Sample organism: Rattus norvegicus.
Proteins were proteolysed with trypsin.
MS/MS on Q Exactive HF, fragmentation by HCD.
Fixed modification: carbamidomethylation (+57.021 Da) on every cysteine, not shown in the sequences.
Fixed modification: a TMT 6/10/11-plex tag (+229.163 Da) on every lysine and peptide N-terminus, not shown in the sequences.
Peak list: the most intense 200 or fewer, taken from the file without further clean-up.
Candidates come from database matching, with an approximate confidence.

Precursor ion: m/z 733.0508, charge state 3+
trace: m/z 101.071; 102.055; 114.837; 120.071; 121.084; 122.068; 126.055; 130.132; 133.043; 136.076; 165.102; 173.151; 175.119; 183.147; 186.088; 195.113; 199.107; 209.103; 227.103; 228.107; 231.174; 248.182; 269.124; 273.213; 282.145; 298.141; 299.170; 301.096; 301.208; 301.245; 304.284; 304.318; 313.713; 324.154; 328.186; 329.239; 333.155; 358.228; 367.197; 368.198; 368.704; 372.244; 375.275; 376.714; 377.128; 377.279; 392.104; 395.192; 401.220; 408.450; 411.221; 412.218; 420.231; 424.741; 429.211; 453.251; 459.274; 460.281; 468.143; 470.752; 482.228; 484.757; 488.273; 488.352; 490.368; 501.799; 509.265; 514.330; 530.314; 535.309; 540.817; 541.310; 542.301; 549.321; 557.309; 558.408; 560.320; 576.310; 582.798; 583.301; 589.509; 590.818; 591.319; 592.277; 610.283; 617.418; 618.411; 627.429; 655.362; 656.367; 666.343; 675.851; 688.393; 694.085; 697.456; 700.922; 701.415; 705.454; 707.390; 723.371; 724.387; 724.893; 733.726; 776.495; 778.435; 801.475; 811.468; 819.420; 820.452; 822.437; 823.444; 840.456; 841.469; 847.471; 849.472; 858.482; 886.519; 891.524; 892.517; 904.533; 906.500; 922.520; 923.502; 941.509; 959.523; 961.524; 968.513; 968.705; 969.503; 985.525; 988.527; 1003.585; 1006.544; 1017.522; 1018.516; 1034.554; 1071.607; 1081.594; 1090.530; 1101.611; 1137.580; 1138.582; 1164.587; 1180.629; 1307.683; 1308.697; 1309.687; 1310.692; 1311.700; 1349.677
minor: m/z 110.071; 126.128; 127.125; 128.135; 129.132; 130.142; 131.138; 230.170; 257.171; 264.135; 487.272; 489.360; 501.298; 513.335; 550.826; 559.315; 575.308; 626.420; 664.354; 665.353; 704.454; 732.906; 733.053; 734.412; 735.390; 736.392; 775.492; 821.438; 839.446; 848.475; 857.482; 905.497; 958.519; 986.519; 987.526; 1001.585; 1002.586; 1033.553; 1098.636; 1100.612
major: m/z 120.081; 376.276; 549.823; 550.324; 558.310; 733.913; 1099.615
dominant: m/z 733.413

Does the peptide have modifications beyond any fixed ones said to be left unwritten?
No, none.

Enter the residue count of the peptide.
15 residues in total.

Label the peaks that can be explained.
101.071 (imm. Q); 102.055 (imm. E); 110.071 (imm. H); 120.081 (imm. F); 121.084 (imm. F isotope); 126.128 (reporter ion); 127.125 (reporter ion); 128.135 (reporter ion); 129.132 (reporter ion); 130.132 (reporter ion); 130.142 (reporter ion); 131.138 (reporter ion); 133.043 (imm. C(cam)); 136.076 (imm. Y); 230.170 (tag ion); 231.174 (tag ion isotope); 257.171 (y(2)++); 273.213 (a(1)); 299.170 (LGQ internal); 301.208 (b(1)); 313.713 (y(3)++); 333.155 (GQF internal); 372.244 (b(2)); 376.276 (y(1)); 377.279 (y(1) isotope); 392.104 (CCA internal); 509.265 (y(6)++); 513.335 (y(2)); 535.309 (b(3)); 582.798 (y(7)++); 583.301 (y(7)++ isotope); 626.420 (y(3)); 664.354 (b(4)); 665.353 (b(4) isotope); 697.456 (y(4)); 707.390 (a(5)); 723.371 (y(10)-NH3++); 733.053 (precursor+++); 735.390 (b(5)); 736.392 (b(5) isotope); 848.475 (b(6)); 849.472 (b(6) isotope); 857.482 (y(5)); 858.482 (y(5) isotope); 905.497 (b(7)); 906.500 (b(7) isotope); 1017.522 (y(6)); 1033.553 (b(8)); 1034.554 (b(8) isotope); 1164.587 (y(7)); 1180.629 (b(9)); 1349.677 (y(9))

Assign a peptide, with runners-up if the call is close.
1) AAYEALGQFCCALHK | very strong

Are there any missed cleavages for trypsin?
No.